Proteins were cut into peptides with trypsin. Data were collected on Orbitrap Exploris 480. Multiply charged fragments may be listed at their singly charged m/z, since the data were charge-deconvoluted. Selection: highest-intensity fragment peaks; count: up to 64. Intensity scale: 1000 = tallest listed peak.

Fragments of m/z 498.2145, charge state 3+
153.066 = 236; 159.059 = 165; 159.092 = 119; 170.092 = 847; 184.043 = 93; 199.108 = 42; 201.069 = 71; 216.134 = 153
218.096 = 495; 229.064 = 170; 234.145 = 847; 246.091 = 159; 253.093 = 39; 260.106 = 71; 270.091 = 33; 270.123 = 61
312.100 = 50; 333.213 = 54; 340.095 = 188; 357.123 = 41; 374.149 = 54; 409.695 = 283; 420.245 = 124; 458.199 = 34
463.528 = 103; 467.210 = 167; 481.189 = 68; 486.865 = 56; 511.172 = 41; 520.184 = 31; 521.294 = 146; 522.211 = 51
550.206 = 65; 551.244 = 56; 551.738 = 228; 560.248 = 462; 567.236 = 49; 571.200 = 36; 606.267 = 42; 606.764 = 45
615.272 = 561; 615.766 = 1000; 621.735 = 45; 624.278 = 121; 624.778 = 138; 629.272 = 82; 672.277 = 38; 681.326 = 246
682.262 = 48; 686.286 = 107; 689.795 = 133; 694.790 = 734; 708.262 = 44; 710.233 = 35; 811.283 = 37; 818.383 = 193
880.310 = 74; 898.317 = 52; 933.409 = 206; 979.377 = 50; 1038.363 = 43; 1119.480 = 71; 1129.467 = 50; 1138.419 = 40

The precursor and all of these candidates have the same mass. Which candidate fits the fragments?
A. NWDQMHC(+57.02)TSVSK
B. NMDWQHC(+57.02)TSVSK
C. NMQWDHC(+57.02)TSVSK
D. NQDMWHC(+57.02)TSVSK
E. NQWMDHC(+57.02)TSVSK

C - NMQWDHC(+57.02)TSVSK. Matched b and y ions per candidate: 8 for A, 10 for B, 15 for C, 8 for D and 10 for E.

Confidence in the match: 0.99
Annotated peaks:
234.145: y(2)
333.213: y(3)
420.245: y(4)
521.294: y(5)
681.326: y(6)
818.383: y(7)
409.695: y(7)^2
933.409: y(8)
467.210: y(8)^2
1119.480: y(9)
560.248: y(9)^2
624.278: y(10)^2
689.795: y(11)^2
246.091: b(2)
374.149: b(3)
216.134: y(2)-H2O
458.199: y(8)-H2O^2
551.244: y(9)-H2O^2
551.738: y(9)-NH3^2
615.272: y(10)-H2O^2
615.766: y(10)-NH3^2
229.064: b(2)-NH3
357.123: b(3)-NH3
621.735: b(10)-NH3^2
218.096: a(2)
253.093: internal DH
260.106: internal MQ
159.092: immonium W
624.778: y(10)^2 M+1